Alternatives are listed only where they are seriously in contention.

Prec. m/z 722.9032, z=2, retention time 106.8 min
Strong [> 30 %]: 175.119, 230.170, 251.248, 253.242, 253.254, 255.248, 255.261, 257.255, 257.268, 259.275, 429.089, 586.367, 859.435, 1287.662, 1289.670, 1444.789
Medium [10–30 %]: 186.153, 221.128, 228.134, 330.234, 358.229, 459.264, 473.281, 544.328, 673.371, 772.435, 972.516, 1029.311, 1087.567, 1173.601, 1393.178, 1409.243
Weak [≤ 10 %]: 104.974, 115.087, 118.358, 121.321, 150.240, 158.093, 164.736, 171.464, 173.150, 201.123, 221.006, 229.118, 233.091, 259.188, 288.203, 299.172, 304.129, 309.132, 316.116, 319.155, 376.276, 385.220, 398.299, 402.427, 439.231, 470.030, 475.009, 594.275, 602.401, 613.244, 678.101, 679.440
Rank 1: [TMT6plex]-QSVEADIANLR, probability 0.99
PTMs: a TMT 6/10/11-plex tag on the N-terminus
Formula: C58[13C]4H106N17[15N]O21
Calculated mass: 1443.7884 Da
Precursor error: +2.4 ppm
Intensity explained: 33%
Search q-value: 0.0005
Neutral mass: 1443.792 Da
Stretches of unproven order: S2-V3, A5-D6, A8-N9
Identified fragments:
- y1, 175.119
- y2, 288.203
- y4, 473.281
- y5, 586.367
- y7, 772.435
- y10, 1087.567
- b1, 358.229
- b3, 544.328
- b4, 673.371
- b6, 859.435
- b7, 972.516
- y1-NH3, 158.093
- y3-NH3, 385.220
- a1, 330.234
- prec, 1444.789
- IAN internal, 299.172
- EAD internal, 316.116
- cleaved tag, 230.170

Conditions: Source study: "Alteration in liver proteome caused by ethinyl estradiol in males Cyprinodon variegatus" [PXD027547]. Organism of origin: Cyprinodon variegatus. The sample: run type: fraction series; material: liver; sex: male; TMT mix: 5 ethinyl estradiol 100 ng/L pools and 5 solvent control (DMSO) pools; time: 7 days exposure. Digestion enzyme: trypsin. Acquisition instrument: LTQ Orbitrap Elite.